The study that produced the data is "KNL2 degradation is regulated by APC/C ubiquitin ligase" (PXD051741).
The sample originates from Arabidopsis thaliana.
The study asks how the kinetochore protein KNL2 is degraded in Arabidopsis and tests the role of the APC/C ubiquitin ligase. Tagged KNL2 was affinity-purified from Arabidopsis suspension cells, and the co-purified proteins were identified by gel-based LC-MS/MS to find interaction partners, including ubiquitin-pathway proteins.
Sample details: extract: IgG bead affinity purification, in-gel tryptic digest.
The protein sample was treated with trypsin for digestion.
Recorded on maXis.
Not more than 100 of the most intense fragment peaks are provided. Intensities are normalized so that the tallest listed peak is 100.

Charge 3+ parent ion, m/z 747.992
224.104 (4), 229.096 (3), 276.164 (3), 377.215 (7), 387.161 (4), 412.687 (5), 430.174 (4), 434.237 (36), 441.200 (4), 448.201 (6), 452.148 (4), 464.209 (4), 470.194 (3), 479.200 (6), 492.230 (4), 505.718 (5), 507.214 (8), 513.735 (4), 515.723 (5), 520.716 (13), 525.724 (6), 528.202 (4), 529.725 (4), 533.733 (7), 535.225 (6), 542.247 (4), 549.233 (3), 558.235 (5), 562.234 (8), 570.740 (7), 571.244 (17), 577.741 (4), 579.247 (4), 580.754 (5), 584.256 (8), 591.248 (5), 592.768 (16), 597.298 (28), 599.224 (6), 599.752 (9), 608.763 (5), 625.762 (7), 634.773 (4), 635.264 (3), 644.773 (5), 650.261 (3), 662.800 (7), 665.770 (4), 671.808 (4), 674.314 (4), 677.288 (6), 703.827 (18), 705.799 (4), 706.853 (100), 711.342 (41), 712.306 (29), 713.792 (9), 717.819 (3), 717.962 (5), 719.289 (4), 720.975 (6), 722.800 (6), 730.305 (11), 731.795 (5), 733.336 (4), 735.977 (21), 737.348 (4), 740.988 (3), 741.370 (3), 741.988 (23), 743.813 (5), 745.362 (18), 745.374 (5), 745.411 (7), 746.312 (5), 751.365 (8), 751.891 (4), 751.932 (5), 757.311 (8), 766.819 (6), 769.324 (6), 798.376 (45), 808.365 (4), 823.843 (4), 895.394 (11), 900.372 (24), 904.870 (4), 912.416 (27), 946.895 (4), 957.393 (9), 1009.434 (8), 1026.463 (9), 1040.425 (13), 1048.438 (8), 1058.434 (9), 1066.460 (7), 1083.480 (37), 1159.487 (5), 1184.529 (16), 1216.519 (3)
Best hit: ANM[+15.9949]HELGMGTTGNNSNYGTTR, probability 0.99
Calculated mass: 2240.9539 Da
Explained intensity: 58%
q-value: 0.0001
Neutral mass: 2240.954 Da
Order not shown by the fragments: A1-E5, T20-R21
Identified fragments:
mz,ion
276.164,y2
377.215,y3
434.237,y4
597.298,y5
711.342,y6
798.376,y7
912.416,y8
1026.463,y9
513.735,y9++
1083.480,y10
542.247,y10++
1184.529,y11
592.768,y11++
671.808,y13++
599.224,b5
712.306,b6
769.324,b7
900.372,b8
957.393,b9
479.200,b9++
1058.434,b10
529.725,b10++
1159.487,b11
1216.519,b12
608.763,b12++
722.800,b14++
904.870,b17++
895.394,y8-NH3
448.201,y8-NH3++
1009.434,y9-NH3
1066.460,y10-NH3
533.733,y10-NH3++
584.256,y11-NH3++
634.773,y12-NH3++
662.800,y13-H2O++
535.225,b5-CH4SO
470.194,b9-H2O++
1040.425,b10-H2O
520.716,b10-H2O++
571.244,b11-H2O++
599.752,b12-H2O++
713.792,b14-H2O++
757.311,b15-H2O++
741.988,precursor-H2O+++
387.161,int TGNN